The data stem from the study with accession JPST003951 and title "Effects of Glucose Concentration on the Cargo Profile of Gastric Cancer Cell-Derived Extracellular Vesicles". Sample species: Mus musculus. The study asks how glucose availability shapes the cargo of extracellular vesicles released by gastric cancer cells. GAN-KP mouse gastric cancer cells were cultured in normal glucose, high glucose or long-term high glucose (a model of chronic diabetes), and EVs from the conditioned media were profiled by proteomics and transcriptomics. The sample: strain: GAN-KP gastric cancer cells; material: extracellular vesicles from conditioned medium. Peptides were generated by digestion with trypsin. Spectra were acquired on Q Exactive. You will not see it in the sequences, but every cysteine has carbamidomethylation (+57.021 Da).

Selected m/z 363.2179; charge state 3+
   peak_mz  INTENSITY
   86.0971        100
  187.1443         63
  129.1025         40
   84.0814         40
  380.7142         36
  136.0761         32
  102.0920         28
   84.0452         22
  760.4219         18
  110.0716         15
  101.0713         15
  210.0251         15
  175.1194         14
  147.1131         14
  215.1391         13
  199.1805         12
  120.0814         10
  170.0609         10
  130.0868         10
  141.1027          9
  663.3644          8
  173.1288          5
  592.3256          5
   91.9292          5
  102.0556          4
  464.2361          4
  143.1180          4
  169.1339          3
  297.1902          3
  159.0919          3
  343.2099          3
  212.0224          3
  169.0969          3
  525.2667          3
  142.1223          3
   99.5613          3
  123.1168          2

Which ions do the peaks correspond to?
84.05 E-H2O immonium, 84.08 K-NH3 immonium, 86.10 L/I immonium, 102.06 E immonium, 129.10 y1-H2O, 130.09 y1-NH3, 141.10 PA-CO internal, 147.11 y1, 169.10 PA internal, 187.14 a2, 215.14 b2, 297.19 PAK internal, 380.71 y7++, 464.24 y4, 592.33 y5, 663.36 y6, 760.42 y7

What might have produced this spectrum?
TIIPAKTSEK - 0.99

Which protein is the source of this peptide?
Myoferlin (Myof, Q69ZN7), residues 1896 to 1905.

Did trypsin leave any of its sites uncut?
1, after K6.